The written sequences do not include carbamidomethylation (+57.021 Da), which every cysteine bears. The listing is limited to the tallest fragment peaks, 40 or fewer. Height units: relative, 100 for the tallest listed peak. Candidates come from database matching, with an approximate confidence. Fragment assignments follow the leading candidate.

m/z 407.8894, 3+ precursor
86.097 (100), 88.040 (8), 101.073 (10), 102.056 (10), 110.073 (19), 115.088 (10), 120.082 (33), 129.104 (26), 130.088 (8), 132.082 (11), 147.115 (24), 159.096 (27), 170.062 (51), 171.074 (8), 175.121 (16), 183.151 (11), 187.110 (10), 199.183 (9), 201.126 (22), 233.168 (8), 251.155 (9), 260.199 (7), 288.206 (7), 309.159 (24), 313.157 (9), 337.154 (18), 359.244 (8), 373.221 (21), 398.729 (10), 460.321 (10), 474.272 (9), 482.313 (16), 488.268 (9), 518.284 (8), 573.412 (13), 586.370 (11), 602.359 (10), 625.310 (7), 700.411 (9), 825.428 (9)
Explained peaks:
mz,ion
175.121,y1 +R
373.221,y3 +PT
187.110,y3++
625.310,y5 +HD
313.157,y5++
825.428,y7 +SI
518.284,y9++ +PL
86.097,imm(L/I)
88.040,imm(D)
110.073,imm(H)
Candidate: WPLSIHDPTR (0.98)
Modified residues: none
Theoretical neutral mass: 1220.6302 Da
Protein match: Tumor protein p63-regulated gene 1-like protein (TPRG1L, Q5T0D9)
Position in protein: 47-56
Species: Homo sapiens
Observed mass: 1220.646 Da
Specificity: one end was not made by the enzyme
Residues the ladder does not order: P2-L3, S4-I5, H6-D7, P8-T9

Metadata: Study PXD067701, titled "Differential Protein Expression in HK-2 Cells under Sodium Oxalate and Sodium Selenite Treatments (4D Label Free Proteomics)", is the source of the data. Sample origin: Homo sapiens. Sample conditions: strain: HK-2; material: cells; treatment: sodium oxalate. Digestion enzyme: trypsin. The instrument in this experiment was Q Exactive; ions were fragmented by HCD.